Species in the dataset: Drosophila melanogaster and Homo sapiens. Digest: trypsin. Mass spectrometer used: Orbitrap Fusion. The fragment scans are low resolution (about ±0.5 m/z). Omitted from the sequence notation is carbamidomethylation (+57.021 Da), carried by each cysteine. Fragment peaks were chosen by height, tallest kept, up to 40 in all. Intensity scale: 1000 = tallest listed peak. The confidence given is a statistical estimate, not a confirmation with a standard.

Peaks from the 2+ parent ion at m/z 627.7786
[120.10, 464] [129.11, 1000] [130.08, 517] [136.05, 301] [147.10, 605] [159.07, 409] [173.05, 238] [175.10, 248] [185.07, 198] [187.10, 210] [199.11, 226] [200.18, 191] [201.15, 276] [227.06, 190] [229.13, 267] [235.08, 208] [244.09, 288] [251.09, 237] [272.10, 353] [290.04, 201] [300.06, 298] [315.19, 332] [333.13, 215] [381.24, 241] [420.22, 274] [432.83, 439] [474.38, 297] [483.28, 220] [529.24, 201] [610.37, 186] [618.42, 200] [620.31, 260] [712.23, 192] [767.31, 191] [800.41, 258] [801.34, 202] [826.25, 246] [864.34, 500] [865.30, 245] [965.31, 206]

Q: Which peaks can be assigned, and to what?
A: 147.10 is y1 +K | 333.13 is y2 +W | 420.22 is y3 +S | 620.31 is y5 +SI | 767.31 is y6 +M[+15.9949] | 864.34 is y7 +P | 432.83 is y7++ | 965.31 is y8 +T | 483.28 is y8++ | 290.04 is b2 +EC | 129.11 is y1-H2O | 315.19 is y2-H2O | 272.10 is b2-H2O | 159.07 is imm(W) | 865.30 is y7 iso1

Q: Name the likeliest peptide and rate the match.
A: ECTPM[+15.9949]SISWK (0.99)

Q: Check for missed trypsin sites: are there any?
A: Zero missed sites.

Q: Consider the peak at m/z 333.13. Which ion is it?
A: Assignment for m/z 333.13: y2, i.e. the last 2 residues (WK), charge 1+.